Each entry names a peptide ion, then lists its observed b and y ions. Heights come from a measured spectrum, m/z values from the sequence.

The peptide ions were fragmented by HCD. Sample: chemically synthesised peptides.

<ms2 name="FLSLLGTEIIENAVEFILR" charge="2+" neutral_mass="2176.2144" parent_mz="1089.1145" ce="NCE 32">
<x>175.1190 261.1598 288.2030 348.1918 401.2871 461.2758 548.3555 574.3599 677.3981 776.4665 847.5036 861.4716 961.5466 1090.5891 1203.6732 1316.7573 1445.7998 1546.8475 1603.8690 1716.9530 1917.0692</x>
<ab>8.00 25.00 9.00 31.01 8.00 16.00 18.01 3.00 15.00 10.00 10.00 6.00 32.01 46.00 74.02 50.00 37.99 22.00 100.00 27.00 5.00</ab>
<ann>"y1+" "b2+" "y2+" "b3+" "y3+" "b4+" "y4+" "b5+" "y5+" "y6+" "y7+" "b8+" "y8+" "y9+" "y10+" "y11+" "y12+" "y13+" "y14+" "y15+" "y17+"</ann>
</ms2>

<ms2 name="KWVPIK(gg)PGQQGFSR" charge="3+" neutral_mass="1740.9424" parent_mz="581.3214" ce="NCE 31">
<x>175.1190 262.1510 315.1815 409.2194 414.2500 433.7660 438.7198 466.2408 511.3027 559.7887 574.8324 594.2994 624.3868 664.8571 714.3913 722.3580 779.3795 866.5247 876.4323 1118.5702 1328.7069</x>
<ab>3.00 2.00 3.00 2.00 36.01 4.00 37.01 13.00 3.00 18.99 1.00 15.00 13.00 45.00 9.00 6.00 15.00 10.00 100.00 5.00 2.00</ab>
<ann>"y1+" "y2+" "b2+" "y3+" "b3+" "b6++" "y8++" "y4+" "b4+" "y9++" "b9++" "y5+" "b5+" "y11++" "y12++" "y6+" "y7+" "b6+" "y8+" "y9+" "y11+"</ann>
</ms2>

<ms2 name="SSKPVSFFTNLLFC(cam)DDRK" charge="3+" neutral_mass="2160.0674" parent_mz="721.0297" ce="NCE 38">
<x>147.1128 175.0713 303.1663 303.2139 347.1529 418.2408 420.6871 477.2291 491.2556 499.2875 533.2678 586.3195 693.2985 733.3879 840.3669 880.4564 953.4509 981.5040 1066.5350 1095.5470 1180.5779 1208.6310 1281.6256 1428.6940 1575.7625 1662.7944</x>
<ab>12.00 4.00 4.00 33.01 5.00 37.99 10.00 4.00 4.00 5.00 17.00 7.00 41.99 20.00 100.00 8.00 60.99 6.00 16.00 14.00 16.00 4.00 21.00 11.00 7.00 8.00</ab>
<ann>"y1+" "b2+" "b3+" "y2+" "y5++" "y3+" "y6++" "y7++" "b9++" "b5+" "y4+" "b6+" "y5+" "b7+" "y6+" "b8+" "y7+" "b9+" "y8+" "b10+" "y9+" "b11+" "y10+" "y11+" "y12+" "y13+"</ann>
</ms2>

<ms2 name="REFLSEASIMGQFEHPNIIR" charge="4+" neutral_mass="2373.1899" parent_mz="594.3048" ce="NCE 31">
<x>175.1190 288.2030 317.1714 375.2245 401.2871 417.2112 433.2194 439.7458 447.8959 460.7273 513.2800 515.3300 546.3035 577.3093 605.8200 612.3828 633.3355 671.3403 727.8823 749.4417 762.3781 771.3983 806.9169 833.4152 878.4843 920.4472 1025.5527 1033.5312 1210.6327</x>
<ab>11.00 5.00 2.00 9.00 2.00 6.00 8.00 3.00 2.00 7.00 13.00 2.00 21.00 7.00 91.02 64.99 16.00 100.00 18.01 28.00 50.98 17.00 4.00 22.00 15.00 34.01 14.00 15.00 6.00</ab>
<ann>"y1+" "y2+" "b5++" "y6++" "y3+" "b7++" "b3+" "y7++" "y11+++" "b8++" "y8++" "y4+" "b4+" "y9++" "y10++" "y5+" "b5+" "y11++" "y12++" "y6+" "b6+" "y13++" "y14++" "b7+" "y7+" "b8+" "y8+" "b9+" "y10+"</ann>
</ms2>

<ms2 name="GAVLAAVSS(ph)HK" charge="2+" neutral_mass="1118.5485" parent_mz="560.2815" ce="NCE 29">
<x>129.0659 147.1128 228.1343 284.1717 341.2183 354.6574 390.1760 412.2554 446.7180 451.1701 483.2926 496.2523 538.2021 582.3610 637.2705 669.3930 708.3076 779.3447 892.4288 991.4973</x>
<ab>6.00 7.00 100.00 11.00 18.99 4.00 6.00 17.00 20.00 6.00 13.00 4.00 10.00 4.00 18.01 3.00 54.00 83.01 45.00 3.00</ab>
<ann>"b2+" "y1+" "b3+" "y2+" "b4+" "y6++" "y7++" "b5+" "y8++" "y3+" "b6+" "y9++" "y4+" "b7+" "y5+" "b8+" "y6+" "y7+" "y8+" "y9+"</ann>
</ms2>

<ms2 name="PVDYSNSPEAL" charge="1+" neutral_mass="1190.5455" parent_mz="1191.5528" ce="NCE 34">
<x>132.1019 197.1284 312.1554 429.2344 475.2187 516.2664 562.2507 676.2937 763.3257</x>
<ab>3.00 31.01 100.00 62.99 30.00 12.00 20.00 6.00 12.00</ab>
<ann>"y1+" "b2+" "b3+" "y4+" "b4+" "y5+" "b5+" "b6+" "b7+"</ann>
</ms2>

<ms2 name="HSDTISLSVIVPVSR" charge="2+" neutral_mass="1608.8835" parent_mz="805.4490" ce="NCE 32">
<x>175.1190 225.0982 262.1510 340.1252 441.1729 458.2722 527.2824 554.2569 557.3406 641.2889 670.4246 754.3730 769.4930 841.4050 856.5251 940.4734 969.6091 1053.5575 1056.6411 1152.6259 1169.7252 1270.7729 1385.7998 1472.8319</x>
<ab>10.00 56.98 3.00 24.00 24.00 56.01 3.00 18.99 22.00 11.00 27.00 13.00 18.99 9.00 60.99 9.00 28.00 11.00 100.00 10.00 26.00 28.00 42.99 37.99</ab>
<ann>"y1+" "b2+" "y2+" "b3+" "b4+" "y4+" "b10++" "b5+" "y5+" "b6+" "y6+" "b7+" "y7+" "b8+" "y8+" "b9+" "y9+" "b10+" "y10+" "b11+" "y11+" "y12+" "y13+" "y14+"</ann>
</ms2>

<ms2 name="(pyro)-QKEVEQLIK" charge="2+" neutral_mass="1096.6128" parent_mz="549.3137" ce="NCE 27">
<x>147.1128 240.1343 260.1969 363.1768 369.1768 373.2809 419.7189 429.7502 468.2453 493.7977 501.3395 597.2878 630.3821 725.3464 729.4505 838.4305 858.4931 951.5146</x>
<ab>85.99 100.00 35.01 3.00 54.98 21.00 2.00 1.00 52.98 5.00 38.99 17.00 87.01 10.00 45.00 20.00 56.01 21.00</ab>
<ann>"y1+" "b2+" "y2+" "b6++" "b3+" "y3+" "b7++" "y7++" "b4+" "y8++" "y4+" "b5+" "y5+" "b6+" "y6+" "b7+" "y7+" "b8+"</ann>
</ms2>

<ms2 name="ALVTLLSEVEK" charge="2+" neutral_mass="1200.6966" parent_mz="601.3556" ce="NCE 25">
<x>147.1128 185.1284 276.1554 284.1969 375.2238 385.2445 409.2369 459.7608 498.3286 504.2664 509.2950 591.2985 611.4127 698.4447 704.3825 817.4666 918.5142 1017.5826</x>
<ab>4.00 70.02 4.00 25.00 4.00 17.00 2.00 3.00 11.00 9.00 15.00 39.99 6.00 1.00 66.99 41.99 100.00 50.00</ab>
<ann>"y1+" "b2+" "y2+" "b3+" "y3+" "b4+" "y7++" "y8++" "b5+" "y4+" "y9++" "y5+" "b6+" "b7+" "y6+" "y7+" "y8+" "y9+"</ann>
</ms2>